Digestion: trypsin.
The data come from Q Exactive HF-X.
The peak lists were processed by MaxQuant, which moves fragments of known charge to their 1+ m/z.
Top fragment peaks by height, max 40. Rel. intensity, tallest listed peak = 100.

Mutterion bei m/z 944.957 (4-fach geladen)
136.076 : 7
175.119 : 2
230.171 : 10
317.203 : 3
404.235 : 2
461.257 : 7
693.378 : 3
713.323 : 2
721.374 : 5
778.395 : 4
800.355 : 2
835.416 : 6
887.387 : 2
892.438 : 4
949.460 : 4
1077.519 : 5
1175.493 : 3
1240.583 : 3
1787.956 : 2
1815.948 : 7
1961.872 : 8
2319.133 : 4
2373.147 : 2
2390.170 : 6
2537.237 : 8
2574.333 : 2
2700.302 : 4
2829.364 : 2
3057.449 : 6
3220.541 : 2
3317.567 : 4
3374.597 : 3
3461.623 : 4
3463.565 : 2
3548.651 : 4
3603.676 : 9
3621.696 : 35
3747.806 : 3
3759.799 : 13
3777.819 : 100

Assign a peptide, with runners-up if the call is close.
[+229.1629]-SSGPYGGGGQYFAK[+229.1629]PQNQGGYGVSSSSSSYGSGR
Match confidence: 0.99

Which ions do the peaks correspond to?
230.171 intact tag; 1961.872 y20; 2537.237 y23; 1815.948 b14; 136.076 Y immonium; 461.257 b3; 2390.170 y22; 835.416 b7; 721.374 b5; 1077.519 b10; 778.395 b6; 949.460 b9; 2319.133 y21; 892.438 b8; 2700.302 y24; 693.378 a5; 317.203 b1; 1240.583 b11; 175.119 y1; 404.235 b2; 800.355 y8; 3220.541 b29-18; 1787.956 a14; 887.387 y9; 2373.147 y22-17; 713.323 y7

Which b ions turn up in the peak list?
b1, b2, b3, b5, b6, b7, b8, b9, b10, b11 and b14.

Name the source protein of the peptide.
Heterogeneous nuclear ribonucleoprotein A1-like 2 (HNRNPA1L2, Q32P51), residues 285 to 318.